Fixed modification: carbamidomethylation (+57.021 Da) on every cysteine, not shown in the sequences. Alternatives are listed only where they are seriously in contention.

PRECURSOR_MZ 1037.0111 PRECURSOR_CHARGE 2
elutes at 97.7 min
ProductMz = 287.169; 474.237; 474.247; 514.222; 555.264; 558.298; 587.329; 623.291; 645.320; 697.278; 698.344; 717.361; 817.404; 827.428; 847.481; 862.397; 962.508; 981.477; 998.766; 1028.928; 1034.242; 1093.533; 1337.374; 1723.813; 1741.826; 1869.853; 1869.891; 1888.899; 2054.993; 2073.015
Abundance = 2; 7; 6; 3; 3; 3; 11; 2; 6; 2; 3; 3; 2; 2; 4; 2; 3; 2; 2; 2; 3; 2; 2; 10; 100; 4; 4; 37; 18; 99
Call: ALFPESATYMDFLLNNAR (prob. 99%)
Mods: none
Matched intensity: 83%
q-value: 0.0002
Residues whose order the peaks leave open: A1-L2, P4-E5, A7-T8, F12-L13, N15-R18
Interpreted peaks: 474.247: y4; 558.298: b5; 587.329: y5; 645.320: b6; 698.344: b7-H2O; 817.404: b8; 847.481: y7; 862.397: y15-H2O++; 962.508: y8; 1093.533: y9; 1723.813: y15-H2O; 1741.826: y15; 1888.899: y16; 2073.015: prec

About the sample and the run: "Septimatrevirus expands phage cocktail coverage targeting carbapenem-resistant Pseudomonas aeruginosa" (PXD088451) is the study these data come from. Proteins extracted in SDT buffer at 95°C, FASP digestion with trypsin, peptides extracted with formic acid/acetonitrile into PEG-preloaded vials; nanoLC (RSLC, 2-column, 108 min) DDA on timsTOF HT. Protease: trypsin. Instrument for these spectra: timsTOF HT.